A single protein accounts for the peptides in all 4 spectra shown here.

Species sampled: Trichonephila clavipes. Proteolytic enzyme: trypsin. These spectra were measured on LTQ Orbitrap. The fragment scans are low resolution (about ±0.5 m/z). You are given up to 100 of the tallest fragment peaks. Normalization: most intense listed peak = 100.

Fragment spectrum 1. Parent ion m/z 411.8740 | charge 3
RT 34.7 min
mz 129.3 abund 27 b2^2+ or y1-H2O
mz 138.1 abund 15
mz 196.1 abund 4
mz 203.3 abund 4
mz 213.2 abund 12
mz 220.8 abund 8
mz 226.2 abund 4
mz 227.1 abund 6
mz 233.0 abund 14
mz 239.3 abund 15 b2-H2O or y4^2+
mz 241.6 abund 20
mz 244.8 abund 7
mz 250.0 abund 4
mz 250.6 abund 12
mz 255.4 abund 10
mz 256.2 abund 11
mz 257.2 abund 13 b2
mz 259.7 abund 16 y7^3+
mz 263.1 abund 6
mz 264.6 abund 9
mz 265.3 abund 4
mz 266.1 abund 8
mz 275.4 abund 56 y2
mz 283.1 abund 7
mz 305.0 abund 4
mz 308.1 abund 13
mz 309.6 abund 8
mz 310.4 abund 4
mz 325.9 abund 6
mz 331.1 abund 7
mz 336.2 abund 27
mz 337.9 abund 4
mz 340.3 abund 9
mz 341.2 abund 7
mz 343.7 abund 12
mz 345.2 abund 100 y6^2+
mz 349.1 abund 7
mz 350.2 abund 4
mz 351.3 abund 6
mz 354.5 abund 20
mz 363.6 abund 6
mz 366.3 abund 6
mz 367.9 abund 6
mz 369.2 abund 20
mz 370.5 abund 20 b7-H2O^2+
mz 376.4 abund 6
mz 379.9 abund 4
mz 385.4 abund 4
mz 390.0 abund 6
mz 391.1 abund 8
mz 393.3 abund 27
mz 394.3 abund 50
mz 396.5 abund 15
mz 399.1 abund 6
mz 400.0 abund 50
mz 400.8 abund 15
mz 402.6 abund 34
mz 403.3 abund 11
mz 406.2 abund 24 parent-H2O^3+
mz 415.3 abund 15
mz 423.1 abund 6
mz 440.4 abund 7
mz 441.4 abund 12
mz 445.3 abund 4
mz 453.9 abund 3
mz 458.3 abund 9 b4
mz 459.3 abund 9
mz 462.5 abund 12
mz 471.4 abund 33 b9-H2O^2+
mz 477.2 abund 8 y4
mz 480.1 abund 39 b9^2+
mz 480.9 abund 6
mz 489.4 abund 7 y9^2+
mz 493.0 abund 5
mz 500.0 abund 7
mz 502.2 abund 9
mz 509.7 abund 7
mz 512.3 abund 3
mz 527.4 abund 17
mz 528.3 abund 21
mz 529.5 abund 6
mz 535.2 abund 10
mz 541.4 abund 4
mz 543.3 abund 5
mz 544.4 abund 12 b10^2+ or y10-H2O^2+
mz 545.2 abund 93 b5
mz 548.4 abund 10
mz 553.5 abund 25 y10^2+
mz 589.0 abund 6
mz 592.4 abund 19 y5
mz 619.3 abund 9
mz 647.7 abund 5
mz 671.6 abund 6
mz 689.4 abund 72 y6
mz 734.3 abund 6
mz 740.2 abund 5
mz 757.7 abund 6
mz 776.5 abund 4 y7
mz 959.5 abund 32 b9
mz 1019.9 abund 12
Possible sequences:
1) KQNSSPDSDKK - 99%

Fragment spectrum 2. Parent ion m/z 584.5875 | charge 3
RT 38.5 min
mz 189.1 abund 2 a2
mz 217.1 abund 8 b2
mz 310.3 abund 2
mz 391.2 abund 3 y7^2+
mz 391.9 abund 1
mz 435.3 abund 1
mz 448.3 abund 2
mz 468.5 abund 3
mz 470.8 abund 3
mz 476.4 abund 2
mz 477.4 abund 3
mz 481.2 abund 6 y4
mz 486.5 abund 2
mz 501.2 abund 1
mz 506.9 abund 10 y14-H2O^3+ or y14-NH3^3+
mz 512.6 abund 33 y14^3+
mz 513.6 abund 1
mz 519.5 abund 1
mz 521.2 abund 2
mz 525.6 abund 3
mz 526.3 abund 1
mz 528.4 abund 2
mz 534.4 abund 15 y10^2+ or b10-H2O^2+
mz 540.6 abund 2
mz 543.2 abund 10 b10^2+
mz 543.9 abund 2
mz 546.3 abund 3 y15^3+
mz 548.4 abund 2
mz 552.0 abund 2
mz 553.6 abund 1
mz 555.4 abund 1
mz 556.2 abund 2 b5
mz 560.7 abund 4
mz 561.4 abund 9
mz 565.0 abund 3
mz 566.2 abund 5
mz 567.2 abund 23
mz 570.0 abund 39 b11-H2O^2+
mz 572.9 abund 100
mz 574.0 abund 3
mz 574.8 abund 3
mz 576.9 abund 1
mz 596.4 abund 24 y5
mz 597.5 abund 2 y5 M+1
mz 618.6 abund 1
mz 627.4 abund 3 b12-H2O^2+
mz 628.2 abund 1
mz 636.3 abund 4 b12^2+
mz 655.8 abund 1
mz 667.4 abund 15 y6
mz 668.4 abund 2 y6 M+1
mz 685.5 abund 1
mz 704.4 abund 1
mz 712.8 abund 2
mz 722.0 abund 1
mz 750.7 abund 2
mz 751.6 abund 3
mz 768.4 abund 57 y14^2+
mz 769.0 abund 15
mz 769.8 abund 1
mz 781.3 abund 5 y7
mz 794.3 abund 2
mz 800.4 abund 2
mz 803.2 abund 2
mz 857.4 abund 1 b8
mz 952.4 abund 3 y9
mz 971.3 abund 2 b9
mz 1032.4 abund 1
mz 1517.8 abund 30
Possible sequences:
1) DTPKNEDGNNADGNYK - 99%

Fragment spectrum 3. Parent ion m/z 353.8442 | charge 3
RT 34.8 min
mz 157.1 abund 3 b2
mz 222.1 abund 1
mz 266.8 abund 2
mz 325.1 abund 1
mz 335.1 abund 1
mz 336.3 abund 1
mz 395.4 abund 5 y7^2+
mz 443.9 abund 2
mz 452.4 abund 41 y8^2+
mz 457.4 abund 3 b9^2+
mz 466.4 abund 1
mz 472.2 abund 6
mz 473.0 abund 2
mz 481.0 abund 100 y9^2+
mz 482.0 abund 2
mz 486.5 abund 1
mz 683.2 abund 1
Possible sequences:
1) VGNAADRNDK - 99%

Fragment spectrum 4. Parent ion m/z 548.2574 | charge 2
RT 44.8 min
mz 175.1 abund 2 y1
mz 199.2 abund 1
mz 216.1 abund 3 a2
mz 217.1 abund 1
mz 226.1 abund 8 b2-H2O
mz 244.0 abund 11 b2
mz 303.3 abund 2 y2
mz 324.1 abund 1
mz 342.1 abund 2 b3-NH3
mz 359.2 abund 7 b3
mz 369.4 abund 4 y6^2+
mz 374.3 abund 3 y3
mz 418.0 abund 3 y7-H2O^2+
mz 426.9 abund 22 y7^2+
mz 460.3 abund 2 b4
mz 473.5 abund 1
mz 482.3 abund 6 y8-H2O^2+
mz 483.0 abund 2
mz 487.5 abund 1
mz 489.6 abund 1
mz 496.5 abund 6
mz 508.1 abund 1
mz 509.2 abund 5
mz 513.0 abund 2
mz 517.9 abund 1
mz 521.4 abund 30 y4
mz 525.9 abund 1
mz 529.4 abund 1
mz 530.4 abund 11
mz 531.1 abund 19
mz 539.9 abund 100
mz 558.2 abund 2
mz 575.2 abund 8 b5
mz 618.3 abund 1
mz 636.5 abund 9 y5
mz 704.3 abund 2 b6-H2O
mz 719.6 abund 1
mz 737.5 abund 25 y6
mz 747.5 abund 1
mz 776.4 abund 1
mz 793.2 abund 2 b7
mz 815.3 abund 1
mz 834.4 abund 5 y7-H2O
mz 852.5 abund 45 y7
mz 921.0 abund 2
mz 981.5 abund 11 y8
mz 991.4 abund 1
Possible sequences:
1) NEDTDFAKR - 99%

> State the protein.
Uncharacterized protein (TNCV_844411, A0A8X7BLG6).

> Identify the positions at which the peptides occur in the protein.
DTPKNEDGNNADGNYK (343-358), VGNAADRNDK (627-636), NEDTDFAKR (1011-1019), KQNSSPDSDKK (1203-1213).

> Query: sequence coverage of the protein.
Sequence coverage: 46/1498 residues, 3%.